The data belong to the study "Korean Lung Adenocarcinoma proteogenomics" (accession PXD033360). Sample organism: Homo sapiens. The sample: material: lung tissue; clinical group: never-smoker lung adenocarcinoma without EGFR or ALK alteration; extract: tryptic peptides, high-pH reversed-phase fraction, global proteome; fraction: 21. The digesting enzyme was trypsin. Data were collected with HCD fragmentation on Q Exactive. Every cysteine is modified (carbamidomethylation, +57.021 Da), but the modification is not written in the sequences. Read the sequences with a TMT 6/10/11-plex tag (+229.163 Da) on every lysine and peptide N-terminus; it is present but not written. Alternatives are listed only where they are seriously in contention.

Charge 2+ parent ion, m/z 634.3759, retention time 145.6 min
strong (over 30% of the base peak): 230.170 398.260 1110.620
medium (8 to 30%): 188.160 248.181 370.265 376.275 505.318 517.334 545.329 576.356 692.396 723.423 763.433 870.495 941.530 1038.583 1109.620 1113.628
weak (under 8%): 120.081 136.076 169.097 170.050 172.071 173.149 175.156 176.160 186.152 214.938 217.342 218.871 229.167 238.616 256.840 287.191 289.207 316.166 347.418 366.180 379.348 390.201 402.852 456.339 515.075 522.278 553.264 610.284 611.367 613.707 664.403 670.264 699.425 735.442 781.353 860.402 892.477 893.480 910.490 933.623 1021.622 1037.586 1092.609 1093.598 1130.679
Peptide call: PAFFAEK, probability 0.99
Mods: only the fixed ones; Chemical formula: C56[13C]8H96N10[15N]2O14; Theoretical neutral mass: 1266.7378 Da; Cleavages seen: 6 of 6; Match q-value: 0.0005; Species: Homo sapiens
Peak labels:
- tag ion, 230.17
- b2, 398.26
- y3, 576.36
- b3, 545.33
- y1, 376.28
- y4, 723.42
- b4, 692.40
- y2, 505.32
- a2, 370.27
- b5, 763.43
- a3, 517.33
- y5, 870.50
- y6, 941.53
- a4, 664.40
- b6, 892.48
- a5, 735.44
- internal AFF, 366.18
- imm F, 120.08